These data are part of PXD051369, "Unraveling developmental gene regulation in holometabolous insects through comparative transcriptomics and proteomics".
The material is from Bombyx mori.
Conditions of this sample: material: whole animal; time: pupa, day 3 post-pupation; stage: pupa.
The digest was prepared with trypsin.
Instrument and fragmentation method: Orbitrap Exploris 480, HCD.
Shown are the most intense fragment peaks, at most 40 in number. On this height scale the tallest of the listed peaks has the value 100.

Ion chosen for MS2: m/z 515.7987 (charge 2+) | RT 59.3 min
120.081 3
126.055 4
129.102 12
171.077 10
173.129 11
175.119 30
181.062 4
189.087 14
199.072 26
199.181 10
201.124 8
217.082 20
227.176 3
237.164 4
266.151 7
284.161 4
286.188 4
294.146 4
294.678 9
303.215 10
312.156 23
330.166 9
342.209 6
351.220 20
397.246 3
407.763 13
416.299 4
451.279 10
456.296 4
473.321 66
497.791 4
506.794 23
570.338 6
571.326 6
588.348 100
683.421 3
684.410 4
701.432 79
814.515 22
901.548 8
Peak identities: y1 (175.119), y2 (303.215), y3 (416.299), y4 (473.321), y4^2 (237.164), y5 (588.348), y5^2 (294.678), y6 (701.432), y6^2 (351.220), y7 (814.515), y7^2 (407.763), y8 (901.548), y8^2 (451.279), b2 (217.082), b3 (330.166), y2-17 (286.188), y4-17 (456.296), y5-18 (570.338), y5-17 (571.326), y6-18 (683.421), y6-17 (684.410), b2-18 (199.072), b3-18 (312.156), a2 (189.087), precursor-18^2 (506.794), SL-28 internal (173.129), LL-28 internal (199.181), SL internal (201.124), LL internal (227.176)
Proposed sequence: ESLLDGIKR
Posterior probability: 99%
Calculated mass: 1029.5819 Da; Error: +1.0 ppm; Share of listed intensity explained: 90%; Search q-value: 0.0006; Protein: Adenosylhomocysteinase (100101173, Q1HPU7); Location: 196-204; Protein's organism: Bombyx mori; Measured neutral mass: 1029.583 Da; Order not shown by the fragments: none